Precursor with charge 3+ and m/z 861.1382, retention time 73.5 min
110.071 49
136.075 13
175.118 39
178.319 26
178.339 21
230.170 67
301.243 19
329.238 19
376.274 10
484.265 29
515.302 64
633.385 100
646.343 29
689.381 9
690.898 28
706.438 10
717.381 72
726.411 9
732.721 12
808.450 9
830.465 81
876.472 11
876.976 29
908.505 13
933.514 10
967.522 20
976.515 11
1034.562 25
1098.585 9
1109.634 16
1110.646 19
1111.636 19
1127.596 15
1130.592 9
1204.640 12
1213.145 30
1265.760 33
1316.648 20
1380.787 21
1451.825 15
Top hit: (+229.16)-VADMALHYAN(+0.98)K(+229.16)YNIMLVR (99%)
Mods: a TMT 6/10/11-plex tag on the N-terminus, deamidation on N10 and a TMT 6/10/11-plex tag on K11
Calculated monoisotopic mass: 2580.3962 Da
Share of listed intensity explained: 73%
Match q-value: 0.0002
Protein: T-complex protein 1 subunit theta (CCT8, P50990)
Neutral mass: 2580.393 Da
Interpreted peaks: 110.071 is Imm-H | 136.075 is Imm-Y | 175.118 is y1 | 230.170 is cleaved tag | 301.243 is a1 | 329.238 is b1 | 484.265 is b7(2+) | 515.302 is b3 | 633.385 is y8(2+) | 646.343 is b4 | 689.381 is a5 | 690.898 is y9(2+) | 717.381 is b5 | 726.411 is y10(2+) | 830.465 is b6 | 876.472 is y12(2+) | 908.505 is y7 | 967.522 is b7 | 1130.592 is b8 | 1265.760 is y8 | 1316.648 is b10 | 1380.787 is y9 | 1451.825 is y10

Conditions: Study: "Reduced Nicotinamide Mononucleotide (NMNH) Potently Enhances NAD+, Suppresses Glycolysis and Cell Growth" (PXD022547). The sample is from Homo sapiens. Sample conditions: material: cultured cells. Digestion: trypsin. Setup: Orbitrap Fusion Lumos, HCD.